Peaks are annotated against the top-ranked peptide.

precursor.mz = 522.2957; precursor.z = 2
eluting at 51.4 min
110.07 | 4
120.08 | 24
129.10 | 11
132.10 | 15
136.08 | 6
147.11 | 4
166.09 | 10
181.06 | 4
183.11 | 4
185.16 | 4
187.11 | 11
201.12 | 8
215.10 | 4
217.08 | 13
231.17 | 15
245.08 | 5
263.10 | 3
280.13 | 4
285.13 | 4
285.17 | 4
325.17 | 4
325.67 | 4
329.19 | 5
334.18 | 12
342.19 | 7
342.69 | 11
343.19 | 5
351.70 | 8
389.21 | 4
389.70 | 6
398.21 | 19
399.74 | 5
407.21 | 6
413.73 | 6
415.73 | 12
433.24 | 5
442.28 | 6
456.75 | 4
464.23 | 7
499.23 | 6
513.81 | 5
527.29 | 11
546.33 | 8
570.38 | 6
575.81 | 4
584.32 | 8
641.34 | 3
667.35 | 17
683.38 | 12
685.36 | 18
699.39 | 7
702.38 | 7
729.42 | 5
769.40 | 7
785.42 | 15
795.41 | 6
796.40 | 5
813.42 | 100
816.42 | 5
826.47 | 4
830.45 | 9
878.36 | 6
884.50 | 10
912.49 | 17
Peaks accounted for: [(132.10, "y1"), (231.17, "y2"), (285.17, "b2"), (527.29, "b4"), (584.32, "b5"), (685.36, "b6"), (343.19, "b6(2+)"), (813.42, "b7"), (407.21, "b7(2+)"), (912.49, "b8"), (456.75, "b8(2+)"), (667.35, "b6-18"), (334.18, "b6-18(2+)"), (795.41, "b7-18"), (796.40, "b7-17"), (398.21, "b7-18(2+)"), (785.42, "a7"), (884.50, "a8")]
ID: QRIEGTQVL
Estimated confidence: 99%
Modifications: none; Formula: C44H78N14O15; Calculated mass: 1042.5771 Da; Error: -0.2 ppm; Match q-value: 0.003; Source protein: Integrin alpha-L (ITGAL, P20701); Species: Homo sapiens; Measured neutral mass: 1042.577 Da; Order not shown by the fragments: Q1-R2, I3-E4

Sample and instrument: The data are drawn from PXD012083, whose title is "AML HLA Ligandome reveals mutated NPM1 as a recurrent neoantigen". The sample derives from Homo sapiens. Recorded for this sample: clinical group: acute myeloid leukemia; extract: HLA-bound peptides (immunoprecipitation). The analysis was done without digesting the sample with a protease. The spectra were recorded with HCD fragmentation.